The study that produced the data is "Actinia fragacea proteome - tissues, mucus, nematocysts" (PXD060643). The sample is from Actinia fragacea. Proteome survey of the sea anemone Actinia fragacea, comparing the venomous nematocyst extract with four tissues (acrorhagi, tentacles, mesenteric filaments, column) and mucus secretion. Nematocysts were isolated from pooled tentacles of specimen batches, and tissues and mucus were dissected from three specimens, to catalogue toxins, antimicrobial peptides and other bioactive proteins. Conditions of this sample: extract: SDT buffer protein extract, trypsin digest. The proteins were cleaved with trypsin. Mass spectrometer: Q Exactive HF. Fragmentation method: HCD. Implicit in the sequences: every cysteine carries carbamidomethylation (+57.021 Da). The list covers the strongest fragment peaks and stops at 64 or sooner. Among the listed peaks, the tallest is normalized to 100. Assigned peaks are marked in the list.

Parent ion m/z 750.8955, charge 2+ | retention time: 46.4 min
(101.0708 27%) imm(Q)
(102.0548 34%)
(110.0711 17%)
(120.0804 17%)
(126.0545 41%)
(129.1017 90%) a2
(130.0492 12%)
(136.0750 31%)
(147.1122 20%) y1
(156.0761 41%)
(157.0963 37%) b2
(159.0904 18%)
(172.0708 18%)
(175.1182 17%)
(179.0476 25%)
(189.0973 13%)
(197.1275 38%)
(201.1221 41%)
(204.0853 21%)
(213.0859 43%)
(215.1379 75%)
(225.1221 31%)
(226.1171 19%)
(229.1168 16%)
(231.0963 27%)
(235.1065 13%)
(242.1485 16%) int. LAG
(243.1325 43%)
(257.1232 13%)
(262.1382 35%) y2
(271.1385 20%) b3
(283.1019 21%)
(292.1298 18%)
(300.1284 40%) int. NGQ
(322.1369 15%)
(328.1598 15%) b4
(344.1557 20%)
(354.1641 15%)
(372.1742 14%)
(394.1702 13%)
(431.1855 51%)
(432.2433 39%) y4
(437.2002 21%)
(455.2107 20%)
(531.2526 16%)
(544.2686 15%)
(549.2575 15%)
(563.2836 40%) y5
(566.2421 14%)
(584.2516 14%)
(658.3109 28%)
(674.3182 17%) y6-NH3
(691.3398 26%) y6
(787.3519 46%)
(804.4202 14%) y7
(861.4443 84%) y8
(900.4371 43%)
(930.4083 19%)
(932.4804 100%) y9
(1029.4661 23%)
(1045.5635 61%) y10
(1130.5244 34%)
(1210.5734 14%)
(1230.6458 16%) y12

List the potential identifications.
GVNGQLAGIQMGIDK
Reliability: 0.99